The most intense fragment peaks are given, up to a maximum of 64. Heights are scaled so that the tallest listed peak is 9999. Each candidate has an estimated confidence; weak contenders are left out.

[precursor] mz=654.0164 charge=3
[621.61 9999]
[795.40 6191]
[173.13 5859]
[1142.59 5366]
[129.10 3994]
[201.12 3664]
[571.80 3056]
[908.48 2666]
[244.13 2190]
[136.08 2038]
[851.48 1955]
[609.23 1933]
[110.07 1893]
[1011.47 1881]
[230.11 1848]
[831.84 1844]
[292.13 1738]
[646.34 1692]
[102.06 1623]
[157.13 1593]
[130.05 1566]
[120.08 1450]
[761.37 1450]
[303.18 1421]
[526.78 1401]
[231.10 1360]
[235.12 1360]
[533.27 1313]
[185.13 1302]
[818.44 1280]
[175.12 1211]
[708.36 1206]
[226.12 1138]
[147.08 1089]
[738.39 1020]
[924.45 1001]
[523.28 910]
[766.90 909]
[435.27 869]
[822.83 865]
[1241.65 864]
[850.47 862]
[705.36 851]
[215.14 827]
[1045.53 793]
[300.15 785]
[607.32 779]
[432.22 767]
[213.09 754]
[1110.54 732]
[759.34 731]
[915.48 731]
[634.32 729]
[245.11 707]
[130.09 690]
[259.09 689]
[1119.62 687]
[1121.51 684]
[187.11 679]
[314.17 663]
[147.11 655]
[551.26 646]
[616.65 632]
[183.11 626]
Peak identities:
| m/z | ion |
|---|---|
| 175.12 | y1 |
| 435.27 | y3 |
| 607.32 | y5 |
| 708.36 | y6 |
| 795.40 | y7 |
| 908.48 | y8 |
| 1045.53 | y9 |
| 523.28 | y9(2+) |
| 1142.59 | y10 |
| 571.80 | y10(2+) |
| 1241.65 | y11 |
| 766.90 | y13(2+) |
| 185.13 | b2 |
| 300.15 | b3 |
| 818.44 | b7 |
| 915.48 | b8 |
| 526.78 | b9(2+) |
| 533.27 | y4-17 |
| 157.13 | a2 |
| 110.07 | imm(H) |
| 120.08 | imm(F) |
| 136.08 | imm(Y) |
Best match: IADKYQVPHISTGDIFR
ID confidence: 99%
Calculated mass: 1959.0214 Da
Precursor error: +3.0 ppm
Explained intensity: 37%
Bonds covered: 12 of 16
Protein: Adenylate kinase (adk, A0ABX6JBR7)
Location: 20-36
Stretches of unproven order: I1-A2, Y5-Q6, G13-D14, I15-F16

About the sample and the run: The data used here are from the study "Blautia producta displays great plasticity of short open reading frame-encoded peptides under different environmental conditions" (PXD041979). The analysed material came from Blautia producta ATCC 27340 = DSM 2950. Sample conditions: strain: DSM 2950; genome: CP039126; material: cells; time: exponential phase; medium: YCFA; extract: low-molecular-weight fraction, basic depletion (ACN/TEAB). The enzyme used for digestion was trypsin. Precursor fragmentation: HCD.